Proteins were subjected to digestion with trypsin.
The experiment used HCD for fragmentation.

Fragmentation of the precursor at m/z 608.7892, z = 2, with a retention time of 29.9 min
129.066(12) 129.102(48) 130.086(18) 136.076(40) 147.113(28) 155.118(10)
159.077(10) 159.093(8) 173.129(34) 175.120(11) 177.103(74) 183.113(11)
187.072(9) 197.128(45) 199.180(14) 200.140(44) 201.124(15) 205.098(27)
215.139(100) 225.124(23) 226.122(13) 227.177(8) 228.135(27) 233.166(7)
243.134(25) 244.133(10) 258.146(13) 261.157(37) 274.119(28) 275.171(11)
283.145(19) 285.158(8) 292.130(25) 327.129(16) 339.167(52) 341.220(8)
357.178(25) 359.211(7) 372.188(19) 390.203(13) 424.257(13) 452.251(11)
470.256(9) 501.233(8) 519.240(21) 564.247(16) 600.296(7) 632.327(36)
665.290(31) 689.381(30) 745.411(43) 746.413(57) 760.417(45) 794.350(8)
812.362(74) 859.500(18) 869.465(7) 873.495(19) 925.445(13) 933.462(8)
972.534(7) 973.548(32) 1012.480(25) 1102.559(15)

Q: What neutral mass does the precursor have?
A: It comes to 1215.564 Da, via (m/z − 1.00728) × 2.

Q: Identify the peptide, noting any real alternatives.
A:
1. GFSIFTC[Carbamidomethyl]EQK [confident, 99%]

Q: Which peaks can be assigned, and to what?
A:
147.11: y1
275.17: y2
564.25: y4
665.29: y5
812.36: y6
925.45: y7
1012.48: y8
205.10: b2
292.13: b3
129.10: y1-H2O
130.09: y1-NH3
258.15: y2-NH3
794.35: y6-H2O
274.12: b3-H2O
177.10: a2
Probable co-eluting peptide: EINILLEENK, 2+, precursor 607.84. Ions: b2 243.13, y2 261.16, b3 357.18, y3 390.20, y4 519.24, y5 632.33, y6 745.41, y8 972.53